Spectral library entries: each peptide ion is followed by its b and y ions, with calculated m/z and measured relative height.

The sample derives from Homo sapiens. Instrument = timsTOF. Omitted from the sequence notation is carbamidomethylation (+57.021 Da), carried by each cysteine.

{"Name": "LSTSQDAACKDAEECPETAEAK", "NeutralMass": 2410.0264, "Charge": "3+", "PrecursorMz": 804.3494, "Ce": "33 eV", "mz_array": [218.150, 389.203, 418.230, 453.205, 517.262, 517.727, 519.277, 582.248, 589.261, 624.780, 632.289, 648.320, 675.280, 689.301, 703.326, 739.327, 745.373, 753.822, 774.363, 819.343, 833.838, 854.861, 890.380, 905.403, 934.393, 946.885, 947.893, 997.409, 1011.923, 1034.446, 1055.439, 1105.962, 1149.479, 1163.489, 1177.515, 1349.553, 1377.595], "intensity_array": [32, 23, 37, 47, 46, 62, 34, 47, 47, 77, 14, 24, 52, 55, 12, 100, 47, 64, 46, 24, 68, 44, 54, 32, 45, 43, 35, 23, 51, 27, 17, 67, 65, 25, 18, 19, 32], "label": ["y2", "b4", "y4", "y8²⁺", "b5", "y9²⁺", "y5", "y10²⁺", "b11²⁺", "b12²⁺", "b6", "y6", "y12²⁺", "b13²⁺", "b7", "y13²⁺", "y7", "b14²⁺", "b8", "y14²⁺", "b15²⁺", "y15²⁺", "y16²⁺", "y8", "b9", "b17²⁺", "y17²⁺", "b18²⁺", "y18²⁺", "y9", "y19²⁺", "y20²⁺", "y21²⁺", "y10", "b11", "y12", "b13"]}

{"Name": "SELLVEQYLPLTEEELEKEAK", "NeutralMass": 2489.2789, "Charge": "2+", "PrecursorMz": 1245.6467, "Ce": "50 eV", "mz_array": [542.318, 799.420, 846.457, 1075.567, 1172.620, 1205.590, 1318.674], "intensity_array": [51, 64, 100, 62, 66, 63, 37], "label": ["b5", "b7", "y7", "b9", "b10", "y10", "y11"]}

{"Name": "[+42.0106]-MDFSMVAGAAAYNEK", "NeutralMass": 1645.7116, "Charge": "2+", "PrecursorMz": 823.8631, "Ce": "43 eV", "mz_array": [276.155, 289.085, 390.198, 436.154, 523.186, 553.262, 624.299, 695.336, 753.295, 766.373, 823.394, 824.332, 881.353, 894.432, 952.390, 993.500, 1094.464, 1124.541], "intensity_array": [37, 37, 37, 48, 35, 45, 17, 43, 19, 33, 100, 20, 20, 35, 36, 27, 15, 33], "label": ["y2", "b2", "y3", "b3", "b4", "y4", "y5", "y6", "b6", "y7", "y8", "b7", "b8", "y9", "b9", "y10", "b11", "y11"]}